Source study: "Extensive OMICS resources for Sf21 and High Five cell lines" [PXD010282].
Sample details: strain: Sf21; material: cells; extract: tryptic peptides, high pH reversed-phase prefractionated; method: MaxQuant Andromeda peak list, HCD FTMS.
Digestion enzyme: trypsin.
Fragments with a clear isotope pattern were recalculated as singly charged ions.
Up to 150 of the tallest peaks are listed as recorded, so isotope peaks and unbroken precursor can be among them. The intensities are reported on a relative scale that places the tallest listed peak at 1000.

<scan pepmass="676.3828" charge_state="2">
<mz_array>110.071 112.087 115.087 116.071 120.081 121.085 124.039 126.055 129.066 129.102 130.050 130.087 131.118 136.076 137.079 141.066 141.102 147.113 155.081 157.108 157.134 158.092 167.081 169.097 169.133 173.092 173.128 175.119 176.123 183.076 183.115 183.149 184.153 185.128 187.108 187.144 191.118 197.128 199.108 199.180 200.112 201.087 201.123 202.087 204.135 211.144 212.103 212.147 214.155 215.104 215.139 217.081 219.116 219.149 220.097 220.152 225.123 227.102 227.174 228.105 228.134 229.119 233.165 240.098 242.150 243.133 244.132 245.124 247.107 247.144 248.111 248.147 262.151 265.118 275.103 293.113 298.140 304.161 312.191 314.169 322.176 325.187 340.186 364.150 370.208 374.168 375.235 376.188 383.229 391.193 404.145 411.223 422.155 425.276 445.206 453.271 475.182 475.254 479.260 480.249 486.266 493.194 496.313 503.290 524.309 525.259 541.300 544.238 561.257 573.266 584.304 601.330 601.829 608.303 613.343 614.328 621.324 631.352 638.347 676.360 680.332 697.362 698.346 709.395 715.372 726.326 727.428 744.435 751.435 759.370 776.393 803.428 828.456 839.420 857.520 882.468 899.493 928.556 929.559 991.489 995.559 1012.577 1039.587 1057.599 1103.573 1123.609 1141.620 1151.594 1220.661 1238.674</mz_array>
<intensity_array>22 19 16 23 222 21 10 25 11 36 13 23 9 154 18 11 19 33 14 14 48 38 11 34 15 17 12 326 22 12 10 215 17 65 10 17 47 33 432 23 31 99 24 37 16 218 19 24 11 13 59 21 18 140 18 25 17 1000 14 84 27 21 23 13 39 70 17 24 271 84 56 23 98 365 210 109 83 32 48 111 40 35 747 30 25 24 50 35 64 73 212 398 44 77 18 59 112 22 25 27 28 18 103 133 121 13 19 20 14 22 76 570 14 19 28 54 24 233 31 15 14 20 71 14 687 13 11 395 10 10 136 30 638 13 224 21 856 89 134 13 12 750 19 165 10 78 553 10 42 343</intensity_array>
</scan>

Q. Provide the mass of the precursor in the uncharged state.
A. 1350.751 Da. Working: subtract the proton mass 1.00728 from the m/z, then multiply by 2.

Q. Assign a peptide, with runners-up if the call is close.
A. IPELAINPLSER
Probability correct: 0.99

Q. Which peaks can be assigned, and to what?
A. 227.102 [int. PE]; 899.493 [y8]; 1012.577 [y9]; 340.186 [b3]; 715.372 [y6]; 828.456 [y7]; 601.330 [y5]; 1141.620 [y10]; 199.108 [int. PE-CO]; 411.223 [int. PELA]; 1238.674 [y11]; 175.119 [y1]; 211.144 [b2]; 183.149 [a2]; 524.309 [b5]; 314.169 [int. ELA]; 496.313 [a5]; 228.105 [int. PE isotope]; 1123.609 [y10-H2O]; 425.276 [a4]; 584.304 [y5-NH3]; 391.193 [y3]; 698.346 [y6-NH3]; 243.133 [int. EL]; 185.128 [int. LA]; 453.271 [b4]; 215.139 [int. EL-CO]; 157.134 [int. LA-CO]; 312.191 [a3]; 1220.661 [y11-H2O]; 322.176 [b3-H2O]; 158.092 [y1-NH3]; 325.187 [int. INP]; 304.161 [y2]; 200.112 [int. PE-CO isotope]; 638.347 [int. PELAIN]; 486.266 [y4-H2O]; 228.134 [int. IN]; 201.123 [int. LS]; 374.168 [y3-NH3]; 212.147 [b2 isotope]; 176.123 [y1 isotope]; 217.081 [int. SE]; 882.468 [y8-NH3]; 697.362 [y6-H2O]; 112.087 [imm(R-NH3)]; 212.103 [int. NP]; 184.153 [a2 isotope]; 225.123 [int. EL-H2O]; 157.108 [y1-H2O]; 995.559 [y9-NH3]; 173.128 [int. LS-CO]; 751.435 [b7]